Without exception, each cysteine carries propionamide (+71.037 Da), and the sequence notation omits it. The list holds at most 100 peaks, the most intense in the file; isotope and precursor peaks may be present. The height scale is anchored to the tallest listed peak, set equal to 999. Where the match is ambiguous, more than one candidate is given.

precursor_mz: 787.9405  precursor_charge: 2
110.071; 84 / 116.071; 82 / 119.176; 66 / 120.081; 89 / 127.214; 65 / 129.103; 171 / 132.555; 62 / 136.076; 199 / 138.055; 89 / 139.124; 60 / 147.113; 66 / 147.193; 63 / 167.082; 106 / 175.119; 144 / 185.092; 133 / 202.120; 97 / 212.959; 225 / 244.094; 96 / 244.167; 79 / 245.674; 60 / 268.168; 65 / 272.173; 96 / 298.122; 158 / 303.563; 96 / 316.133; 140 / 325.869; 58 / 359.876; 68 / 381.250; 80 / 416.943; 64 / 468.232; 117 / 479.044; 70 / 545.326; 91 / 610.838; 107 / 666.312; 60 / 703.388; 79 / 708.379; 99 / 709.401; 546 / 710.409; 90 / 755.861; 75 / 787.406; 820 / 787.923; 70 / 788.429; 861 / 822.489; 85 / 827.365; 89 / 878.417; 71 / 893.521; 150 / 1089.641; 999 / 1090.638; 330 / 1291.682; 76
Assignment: VAPSMPVALPATPAPR
Est. probability: 0.99
Chemical formula: C71H119N19O19S; Theoretical neutral mass: 1573.8650 Da; Precursor mass error: +0.9 ppm; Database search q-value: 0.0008; Order not fixed by the main ion series: V1-P3, P6-V7, P10-A14
Assigned peaks: 1089.64: y11, 709.40: y7, 1090.64: y11 13C, 298.12: int PSM-H2O, 893.52: y9, 175.12: y1, 316.13: int PSM, 185.09: int PS, 468.23: b5-H2O, 610.84: y12++, 167.08: int PS-H2O, 272.17: y2, 545.33: y11++, 710.41: y7 13C, 822.49: y8, 381.25: int PVAL, 268.17: b3

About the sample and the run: organism=Bos taurus. Conditions of this sample: strain: German Holstein; material: kidney cortex and medulla; medium: total mixed ration, 15% crude protein. Digestion of the proteins employed trypsin. Data were collected on Q Exactive HF.